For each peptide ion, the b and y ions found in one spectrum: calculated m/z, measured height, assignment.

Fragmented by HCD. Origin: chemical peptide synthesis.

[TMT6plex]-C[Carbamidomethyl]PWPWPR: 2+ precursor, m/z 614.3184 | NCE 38
[175.119,25] "y1"
[272.172,33] "y2"
[390.201,100] "b1"
[458.251,3] "y3"
[487.254,8] "b2"
[555.304,39] "y4"
[673.333,83] "b3"
[741.383,6] "y5"
[770.386,4] "b4"
[838.436,80] "y6"
[956.465,18] "b5"

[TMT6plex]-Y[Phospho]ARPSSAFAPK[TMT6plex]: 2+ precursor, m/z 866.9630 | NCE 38
[376.276,34] "y1"
[473.200,10] "b1"
[473.328,100] "y2"
[544.237,5] "b2"
[544.366,23] "y3"
[595.284,4] "b8++"
[630.802,5] "b9++"
[700.338,17] "b3"
[762.471,4] "y5"
[1033.588,19] "y8"
[1189.560,11] "b8"
[1260.598,19] "b9"

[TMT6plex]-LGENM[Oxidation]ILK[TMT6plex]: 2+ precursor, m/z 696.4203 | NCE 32
[343.254,92] "b1"
[376.276,100] "y1"
[400.276,24] "b2"
[489.360,60] "y2"
[529.318,64] "b3"
[602.444,29] "y3"
[643.361,39] "b4"
[749.479,6] "y4"
[790.397,19] "b5"
[863.522,19] "y5"
[903.481,21] "b6"
[992.565,6] "y6"
[1016.565,17] "b7"
[1049.586,35] "y7"

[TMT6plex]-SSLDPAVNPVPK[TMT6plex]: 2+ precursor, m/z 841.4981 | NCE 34
[317.202,4] "b1"
[376.276,2] "y1"
[404.234,5] "b2"
[473.328,100] "y2"
[517.318,7] "b3"
[525.829,1] "y8++"
[572.397,2] "y3"
[632.345,89] "b4"
[669.450,22] "y4"
[729.398,2] "b5"
[783.493,13] "y5"
[800.435,12] "b6"
[882.561,3] "y6"
[899.504,16] "b7"
[1013.547,17] "b8"
[1050.651,26] "y8"
[1110.599,3] "b9"
[1165.678,2] "y9"
[1209.668,12] "b10"

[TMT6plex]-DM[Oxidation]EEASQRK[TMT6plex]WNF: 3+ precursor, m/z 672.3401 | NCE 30
[166.086,6] "y1"
[280.129,6] "y2"
[345.197,39] "b1"
[466.208,2] "y3"
[490.287,4] "y5++"
[492.233,2] "b2"
[554.317,10] "y6++"
[596.777,4] "b8++"
[597.833,7] "y7++"
[621.275,13] "b3"
[633.351,100] "y8++"
[697.873,26] "y9++"
[750.318,14] "b4"
[762.394,11] "y10++"
[821.355,5] "b5"
[823.466,7] "y4"
[835.912,10] "y11++"

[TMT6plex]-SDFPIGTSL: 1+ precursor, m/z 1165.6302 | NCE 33
[219.134,2] "y2"
[317.202,8] "b1"
[377.203,1] "y4"
[432.229,100] "b2"
[490.287,1] "y5"
[579.298,60] "b3"
[587.340,14] "y6"
[676.350,27] "b4"
[734.408,4] "y7"
[789.434,27] "b5"
[846.456,15] "b6"
[947.504,10] "b7"
[1034.536,5] "b8"

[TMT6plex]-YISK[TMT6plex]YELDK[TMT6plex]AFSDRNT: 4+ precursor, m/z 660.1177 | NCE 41
[120.066,10] "y1"
[234.108,8] "y2"
[390.210,100] "y3"
[393.234,84] "b1"
[475.807,35] "b4++"
[505.237,8] "y4"
[506.318,35] "b2"
[557.339,21] "b5++"
[584.320,65] "y8++"
[592.269,12] "y5"
[593.350,12] "b3"
[610.032,31] "b9+++"
[621.860,43] "b6++"
[633.711,20] "b10+++"
[641.833,5] "y9++"
[678.402,9] "b7++"
[682.374,4] "y13+++"
[682.734,12] "b11+++"
[698.375,10] "y10++"
[711.384,5] "y14+++"
[711.745,10] "b12+++"
[735.916,56] "b8++"
[739.337,10] "y6"
[749.079,8] "y15+++"
[750.087,43] "b13+++"
[762.896,2] "y11++"
[810.374,12] "y7"
[844.428,5] "y12++"
[1066.573,4] "y14++"
[1167.632,6] "y8"

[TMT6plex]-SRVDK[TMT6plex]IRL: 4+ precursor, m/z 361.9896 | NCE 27
[132.102,12] "y1"
[237.155,42] "b2++"
[288.203,8] "y2"
[317.202,8] "b1"
[344.203,100] "b4++"
[348.890,50] "b5+++"
[379.776,71] "y4++"
[386.585,46] "b6+++"
[401.287,12] "y3"
[437.290,88] "y5++"
[438.619,8] "b7+++"
[486.824,38] "y6++"

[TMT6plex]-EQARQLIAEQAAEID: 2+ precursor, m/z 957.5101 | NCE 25
[247.129,2] "y2"
[359.213,2] "b1"
[534.822,2] "b7++"
[570.340,3] "b8++"
[634.862,4] "b9++"
[646.304,2] "y6"
[698.891,12] "b10++"
[714.410,1] "b4"
[734.409,20] "b11++"
[769.928,26] "b12++"
[775.347,1] "y7"
[834.449,100] "b13++"
[842.468,4] "b5"
[846.384,2] "y8"
[890.991,75] "b14++"
[955.552,3] "b6"
[1068.636,8] "b7"
[1139.673,3] "b8"
[1268.716,4] "b9"
[1396.775,3] "b10"
[1538.849,2] "b12"

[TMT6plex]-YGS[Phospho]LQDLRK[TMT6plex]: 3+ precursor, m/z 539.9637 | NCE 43
[266.692,3] "y2++"
[323.234,100] "y3++"
[376.276,32] "y1"
[380.748,2] "y4++"
[393.234,12] "b1"
[450.255,10] "b2"
[501.319,4] "y6++"
[645.461,3] "y3"

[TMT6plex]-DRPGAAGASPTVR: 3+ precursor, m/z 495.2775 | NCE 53
[175.119,100] "y1"
[236.648,6] "y4++"
[251.153,7] "b2++"
[274.187,13] "y2"
[280.164,11] "y5++"
[328.190,3] "b4++"
[345.197,34] "b1"
[363.708,4] "b5++"
[375.235,15] "y3"
[399.227,7] "b6++"
[427.738,38] "b7++"
[463.256,26] "b8++"
[472.288,21] "y4"
[492.267,3] "y11++"
[501.298,6] "b2"
[506.772,13] "b9++"
[555.299,2] "b10++"
[559.320,8] "y5"
[570.318,1] "y12++"
[630.357,3] "y6"
[655.372,2] "b4"
[687.378,10] "y7"
[726.410,1] "b5"
[758.416,6] "y8"
[797.447,1] "b6"
[829.453,4] "y9"
[854.468,6] "b7"
[886.474,5] "y10"
[925.505,2] "b8"
[983.527,4] "y11"
[1012.537,2] "b9"

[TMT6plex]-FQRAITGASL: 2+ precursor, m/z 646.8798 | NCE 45
[132.102,74] "y1"
[219.134,100] "y2"
[377.239,94] "b1"
[423.263,11] "b5++"
[473.787,11] "b6++"
[502.298,45] "b7++"
[505.297,70] "b2"
[537.817,13] "b8++"
[581.333,9] "b9++"
[661.398,23] "b3"
[732.435,9] "b4"
[788.462,6] "y8"
[845.519,6] "b5"
[916.521,11] "y9"
[1003.589,15] "b7"

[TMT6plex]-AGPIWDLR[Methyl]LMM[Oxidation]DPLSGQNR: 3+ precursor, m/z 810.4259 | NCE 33
[175.119,6] "y1"
[301.207,9] "b1"
[358.229,6] "b2"
[386.209,2] "y7++"
[474.242,2] "y4"
[561.274,2] "y5"
[568.366,5] "b4"
[576.840,3] "b8++"
[698.902,1] "b10++"
[771.411,92] "y7"
[772.420,27] "b11++"
[780.903,100] "y13++"
[829.933,60] "b12++"
[869.472,81] "b6"
[886.438,3] "y8"
[935.002,3] "b14++"
[978.518,2] "b15++"
[982.556,3] "b7"
[1007.029,1] "b16++"
[1036.524,1] "y17++"
[1065.035,4] "y18++"
[1128.079,2] "b18++"
[1164.514,2] "y10"
[1277.598,1] "y11"